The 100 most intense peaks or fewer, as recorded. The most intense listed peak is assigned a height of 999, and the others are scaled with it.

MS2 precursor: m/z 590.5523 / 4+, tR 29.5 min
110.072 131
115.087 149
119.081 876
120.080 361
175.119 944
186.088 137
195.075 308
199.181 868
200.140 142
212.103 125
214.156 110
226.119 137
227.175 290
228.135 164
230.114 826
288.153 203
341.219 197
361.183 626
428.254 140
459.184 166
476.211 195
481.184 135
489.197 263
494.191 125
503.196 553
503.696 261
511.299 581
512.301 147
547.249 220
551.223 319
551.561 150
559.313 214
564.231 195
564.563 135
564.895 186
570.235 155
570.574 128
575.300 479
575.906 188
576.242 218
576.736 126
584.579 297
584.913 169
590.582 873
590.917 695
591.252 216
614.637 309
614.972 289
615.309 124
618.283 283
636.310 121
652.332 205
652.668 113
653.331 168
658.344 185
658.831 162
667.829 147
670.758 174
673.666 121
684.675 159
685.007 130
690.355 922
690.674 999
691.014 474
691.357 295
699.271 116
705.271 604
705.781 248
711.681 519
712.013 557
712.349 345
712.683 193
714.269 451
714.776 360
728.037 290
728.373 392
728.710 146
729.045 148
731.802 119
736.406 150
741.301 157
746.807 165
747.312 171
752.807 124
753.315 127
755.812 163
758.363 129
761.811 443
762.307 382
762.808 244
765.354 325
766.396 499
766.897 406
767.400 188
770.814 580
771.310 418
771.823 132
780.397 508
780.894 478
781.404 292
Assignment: IINLGPVHPGPLSPEPQPM[Oxidation]GVR and a calcium ion in place of two protons (+37.947 Da), position not fixed by the fragments
Probability correct: 40%
Peak annotations:
  110.07 immonium H
  175.12 y1
  199.18 a2
  227.18 b2
  288.15 y5²⁺
  341.22 b3
  511.30 y5-CH4SO
  512.30 y5-CH4SO iso1
  575.30 y5
  576.24 y10²⁺
  673.67 y19³⁺
  711.68 y20³⁺
  712.01 y20³⁺ iso1
  712.35 y20³⁺ iso2
  712.68 y20³⁺ iso3
  736.41 y7-CH4SO
  758.36 y14²⁺
  780.40 b15²⁺
  780.89 b15²⁺ iso1

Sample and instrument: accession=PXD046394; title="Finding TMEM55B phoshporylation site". Taxonomy: Homo sapiens. Sample conditions: strain: U2OS; material: cells; genotype: TMEM55B wild type-GFP expression (adenovirus); extract: GFP pull-down, gel band, chymotrypsin digest. These are HCD spectra acquired on Orbitrap Fusion Lumos.